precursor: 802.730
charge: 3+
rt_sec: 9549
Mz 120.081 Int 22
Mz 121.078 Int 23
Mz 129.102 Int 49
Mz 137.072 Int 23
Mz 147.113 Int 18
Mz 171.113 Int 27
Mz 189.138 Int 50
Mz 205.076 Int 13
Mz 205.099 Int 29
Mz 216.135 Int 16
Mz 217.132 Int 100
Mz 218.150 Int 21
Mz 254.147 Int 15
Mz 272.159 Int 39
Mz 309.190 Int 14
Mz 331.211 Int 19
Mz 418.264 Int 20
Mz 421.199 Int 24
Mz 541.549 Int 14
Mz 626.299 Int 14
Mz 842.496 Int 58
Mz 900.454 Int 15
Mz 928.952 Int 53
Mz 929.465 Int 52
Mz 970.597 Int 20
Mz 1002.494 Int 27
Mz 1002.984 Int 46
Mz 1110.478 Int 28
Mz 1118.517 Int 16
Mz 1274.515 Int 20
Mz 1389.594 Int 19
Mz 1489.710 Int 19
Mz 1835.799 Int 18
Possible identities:
1) LGTMFGC(+57.02)DYYDIKPDLVTVAK	very strong
Modifications: carbamidomethylation on C7; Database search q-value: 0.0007; Organism: Physcomitrium patens
Marked peaks: 120.081 imm(F), 129.102 y1-H2O, 147.113 y1, 171.113 b2, 218.150 y2, 254.147 b3-H2O, 272.159 b3, 418.264 y4, 842.496 y8, 900.454 y15++, 928.952 y16++, 970.597 y9, 1002.494 y17++, 1118.517 y19++

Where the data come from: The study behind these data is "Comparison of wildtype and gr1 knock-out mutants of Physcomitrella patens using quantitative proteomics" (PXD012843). The analysed material came from Physcomitrium patens. Conditions of this sample: material: protonema; treatment: high light; time: 1 h; mixed genotypes: wild type background (plastid roGFP2 sensor line) and gr1 knockout. The digest was prepared with trypsin. Setup: Q Exactive, HCD.